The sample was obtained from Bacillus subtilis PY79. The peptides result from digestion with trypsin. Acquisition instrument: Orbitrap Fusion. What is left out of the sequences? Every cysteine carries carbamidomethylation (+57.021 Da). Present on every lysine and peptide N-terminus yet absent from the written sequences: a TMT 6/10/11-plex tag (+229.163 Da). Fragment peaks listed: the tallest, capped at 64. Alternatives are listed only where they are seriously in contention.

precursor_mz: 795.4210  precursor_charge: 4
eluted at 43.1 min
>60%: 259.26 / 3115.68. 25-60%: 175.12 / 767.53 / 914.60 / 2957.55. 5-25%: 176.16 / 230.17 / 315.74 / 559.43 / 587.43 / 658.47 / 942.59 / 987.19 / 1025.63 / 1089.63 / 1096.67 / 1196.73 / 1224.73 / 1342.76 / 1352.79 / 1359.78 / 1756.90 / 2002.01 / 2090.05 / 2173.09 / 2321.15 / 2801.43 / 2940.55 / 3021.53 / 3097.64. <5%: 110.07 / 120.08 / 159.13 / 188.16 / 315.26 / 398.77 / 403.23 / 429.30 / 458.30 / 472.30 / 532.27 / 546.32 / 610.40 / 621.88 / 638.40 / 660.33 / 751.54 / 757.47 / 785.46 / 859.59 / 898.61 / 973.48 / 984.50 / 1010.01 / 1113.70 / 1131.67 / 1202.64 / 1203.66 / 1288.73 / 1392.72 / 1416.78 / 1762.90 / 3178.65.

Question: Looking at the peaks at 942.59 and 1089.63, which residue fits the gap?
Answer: Observed 147.04, residue mass 147.04, matched to methionine (M) with oxidation.

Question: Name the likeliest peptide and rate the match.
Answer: KAHFM(+15.99)AQQCQDQTLKQELDR [0.99]

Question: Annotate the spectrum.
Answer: [(110.07, "immonium H"), (120.08, "immonium F"), (175.12, "y1"), (230.17, "cleaved tag"), (403.23, "y3"), (532.27, "y4"), (559.43, "a1"), (587.43, "b1"), (658.47, "b2"), (660.33, "y5"), (767.53, "a3"), (914.60, "a4"), (942.59, "b4"), (1010.01, "y14++"), (1025.63, "b5-CH4SO"), (1089.63, "b5"), (1096.67, "b6-CH4SO"), (1224.73, "b7-CH4SO"), (1288.73, "b7"), (1342.76, "y9-NH3"), (1352.79, "b8-CH4SO"), (1359.78, "y9"), (1416.78, "b8"), (1762.90, "y12"), (2090.05, "y15"), (2173.09, "y16-CH4SO"), (2940.55, "b19-CH4SO"), (3178.65, "precursor")]

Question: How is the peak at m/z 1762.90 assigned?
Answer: The identity of the m/z 1762.90 peak is y12: the last 12 residues (CQDQTLKQELDR), charge 1+.

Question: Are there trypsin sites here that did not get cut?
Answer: n = 2; after K1 and K15.